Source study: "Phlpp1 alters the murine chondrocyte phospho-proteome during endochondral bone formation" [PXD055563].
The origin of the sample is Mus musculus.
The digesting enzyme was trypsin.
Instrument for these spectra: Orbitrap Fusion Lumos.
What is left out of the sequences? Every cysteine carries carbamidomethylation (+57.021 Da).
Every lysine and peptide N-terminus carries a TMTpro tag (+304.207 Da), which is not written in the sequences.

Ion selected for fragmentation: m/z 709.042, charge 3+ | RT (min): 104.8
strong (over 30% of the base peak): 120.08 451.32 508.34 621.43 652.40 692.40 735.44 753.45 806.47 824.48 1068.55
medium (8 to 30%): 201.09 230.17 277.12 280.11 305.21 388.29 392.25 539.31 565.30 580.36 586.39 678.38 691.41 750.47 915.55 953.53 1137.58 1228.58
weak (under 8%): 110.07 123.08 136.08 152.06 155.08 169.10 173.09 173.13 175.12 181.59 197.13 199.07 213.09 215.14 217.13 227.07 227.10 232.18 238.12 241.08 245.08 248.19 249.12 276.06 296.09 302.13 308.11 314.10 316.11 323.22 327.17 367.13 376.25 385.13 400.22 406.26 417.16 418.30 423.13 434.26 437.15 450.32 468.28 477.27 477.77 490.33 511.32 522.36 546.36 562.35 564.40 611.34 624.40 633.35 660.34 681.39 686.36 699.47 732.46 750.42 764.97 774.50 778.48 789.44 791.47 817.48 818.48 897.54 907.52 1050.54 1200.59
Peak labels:
- y1, 451.32
- y2, 508.34
- y3, 621.43
- y4, 750.47
- y5, 897.54
- b1, 392.25
- b2, 539.31
- b3, 652.40
- b4, 753.45
- b5, 824.48
- b6, 953.53
- b7, 1068.55
- b8, 1228.58
- y2-H2O, 490.33
- y4-H2O, 732.46
- b4-H2O, 735.44
- b5-H2O, 806.47
- b7-H2O, 1050.54
- a2, 511.32
- a3, 624.40
- a8, 1200.59
- int. TA-H2O, 155.08
- int. TA, 173.09
- int. LT-H2O, 197.13
- int. AE, 201.09
- int. LT, 215.14
- int. ED-H2O, 227.07
- int. ED, 245.08
- int. FE-CO, 249.12
- int. DC, 276.06
- int. FE, 277.12
- int. CF-CO, 280.11
- int. TAE, 302.13
- int. CF, 308.11
- int. AED, 316.11
- int. TAED, 417.16
- int. DCF, 423.13
- int. CFE, 437.15
- immonium F, 120.08
- intact tag, 305.21
Best hit: SFLTAEDCFELGK, secure
Modifications: only the fixed ones
Molecular formula: C83[13C]14H151N17[15N]4O29S
Monoisotopic mass: 2124.1058 Da
Backbone bonds with an ion: 12 of 12
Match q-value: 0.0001
Source protein: Prolyl 4-hydroxylase subunit alpha-1 (P4ha1, Q60715)
Species: Mus musculus
Residues the ladder does not order: none